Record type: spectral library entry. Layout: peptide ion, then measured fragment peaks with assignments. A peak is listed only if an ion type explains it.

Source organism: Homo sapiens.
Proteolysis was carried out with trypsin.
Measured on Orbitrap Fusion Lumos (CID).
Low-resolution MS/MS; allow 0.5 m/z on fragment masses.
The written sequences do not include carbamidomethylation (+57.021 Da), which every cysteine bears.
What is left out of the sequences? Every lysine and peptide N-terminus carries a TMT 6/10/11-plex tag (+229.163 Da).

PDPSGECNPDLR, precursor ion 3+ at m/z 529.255
250.67	14	y4++
288.25	16	y2
307.79	7	y5++
387.79	33	y6++
397.78	12	b6-H2O++
406.77	45	b6++
442.32	24	b2
477.81	12	b7-H2O++
480.79	22	y8++
486.69	23	b7++
500.37	100	y4
501.47	6	y4 M+1
511.32	11	a3
523.31	6	precursor-H2O+++
543.79	6	b8++
614.42	44	y5
626.39	37	b4
641.07	12	b10-H2O++
683.43	18	b5
706.38	7	b11++
774.43	37	y6
812.49	36	b6
972.48	7	b7
1086.54	8	b8
Reliability: firm, 99%

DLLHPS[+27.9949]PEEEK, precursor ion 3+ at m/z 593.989
345.28	3	b1
354.82	24	b4++
376.35	11	y1
421.82	5	y5-H2O++
430.82	76	y5++
458.36	5	b2
460.88	22	b6++
505.35	12	y2
527.82	5	y7-H2O++
536.85	100	y7++
571.48	37	b3
573.87	10	b8++
588.09	4	precursor-H2O+++
634.42	19	y3
638.40	8	b9++
680.50	12	a4
702.94	5	b10++
708.51	88	b4
763.51	5	y4
860.52	56	y5
861.48	6	y5 M+1
975.49	6	y6
1072.65	10	y7
Reliability: good, 90%